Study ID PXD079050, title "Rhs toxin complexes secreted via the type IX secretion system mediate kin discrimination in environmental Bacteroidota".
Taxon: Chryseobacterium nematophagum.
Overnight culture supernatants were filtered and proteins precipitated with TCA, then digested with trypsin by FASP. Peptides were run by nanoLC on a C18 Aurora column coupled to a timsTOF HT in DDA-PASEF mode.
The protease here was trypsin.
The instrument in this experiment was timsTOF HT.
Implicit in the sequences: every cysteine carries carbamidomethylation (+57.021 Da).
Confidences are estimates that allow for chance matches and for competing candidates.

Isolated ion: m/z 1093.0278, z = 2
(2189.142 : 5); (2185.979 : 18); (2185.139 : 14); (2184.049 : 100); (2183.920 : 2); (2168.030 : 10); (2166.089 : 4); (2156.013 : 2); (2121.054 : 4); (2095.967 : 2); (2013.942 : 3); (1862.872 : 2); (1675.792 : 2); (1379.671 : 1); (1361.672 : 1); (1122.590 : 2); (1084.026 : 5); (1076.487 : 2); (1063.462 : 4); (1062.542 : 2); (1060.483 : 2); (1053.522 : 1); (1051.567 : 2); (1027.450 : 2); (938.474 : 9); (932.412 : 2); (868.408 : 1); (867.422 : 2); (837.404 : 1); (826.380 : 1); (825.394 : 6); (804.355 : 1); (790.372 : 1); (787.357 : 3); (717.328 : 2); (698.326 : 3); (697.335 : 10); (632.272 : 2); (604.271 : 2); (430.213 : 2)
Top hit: VAM[Oxidation]QDATAQMALLQFM[Oxidation]QAGK (medium, 70%); VAMQDATAQM[Oxidation]ALLQFM[Oxidation]QAGK (very low, 20%)
The site of the modification is ambiguous.
Neutral mass: 2184.041 Da
Annotated peaks, taking the likeliest candidate: y6 at 697.335, y8 at 938.474, y7 at 825.394, precursor-H2O++ at 1084.026, b10 at 1063.462, y10 at 1122.590, b6 at 632.272, y9 at 1051.567, b9 at 932.412, b8 at 804.355